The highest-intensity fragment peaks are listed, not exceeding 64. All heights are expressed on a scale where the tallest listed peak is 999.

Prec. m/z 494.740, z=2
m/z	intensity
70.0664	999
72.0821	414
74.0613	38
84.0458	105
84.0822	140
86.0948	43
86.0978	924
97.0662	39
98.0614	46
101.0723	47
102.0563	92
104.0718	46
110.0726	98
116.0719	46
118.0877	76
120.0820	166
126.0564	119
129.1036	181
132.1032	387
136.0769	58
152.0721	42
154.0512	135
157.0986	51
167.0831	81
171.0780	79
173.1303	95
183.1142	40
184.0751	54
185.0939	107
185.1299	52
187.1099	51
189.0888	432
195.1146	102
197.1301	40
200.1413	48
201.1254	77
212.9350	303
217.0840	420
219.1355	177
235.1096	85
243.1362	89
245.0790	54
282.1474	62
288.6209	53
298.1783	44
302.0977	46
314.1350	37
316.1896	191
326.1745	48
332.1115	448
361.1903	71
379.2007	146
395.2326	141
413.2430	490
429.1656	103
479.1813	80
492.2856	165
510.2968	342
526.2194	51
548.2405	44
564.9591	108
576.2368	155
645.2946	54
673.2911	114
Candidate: SEDFPPPSL, firm
Elemental formula: C45H65N9O16
Calculated mass: 987.4549 Da
Backbone bonds with an ion: 7 of 8
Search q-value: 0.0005
From protein: TSC22 domain family protein 1 (TSC22D1, Q15714)
Protein's organism: Homo sapiens
What each peak is:
ion	m/z
immonium P	70.0664
immonium E-H2O	84.0458
immonium L/I	86.0978
immonium E	102.0563
immonium F	120.0820
y1	132.1032
int. PS-CO	157.0986
int. PS-H2O	167.0831
int. PS	185.0939
a2	189.0888
int. PP	195.1146
y2-H2O	201.1254
b2	217.0840
y2	219.1355
int. ED	245.0790
int. PPS	282.1474
y3-H2O	298.1783
y3	316.1896
b3	332.1115
int. PPPS	379.2007
y4-H2O	395.2326
y4	413.2430
b4	479.1813
y5-H2O	492.2856
y5	510.2968
a5	548.2405
b5	576.2368
a6	645.2946
b6	673.2911

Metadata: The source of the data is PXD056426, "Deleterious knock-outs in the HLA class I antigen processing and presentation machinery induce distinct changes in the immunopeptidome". The sample was sourced from Homo sapiens. Experimental condition: strain: HAP1; material: cultured cells; extract: HLA class I immunopeptides (W6/32 immunoprecipitation). These peptides were analyzed without prior protease digestion. Fragment spectra were generated by HCD and measured on Q Exactive HF.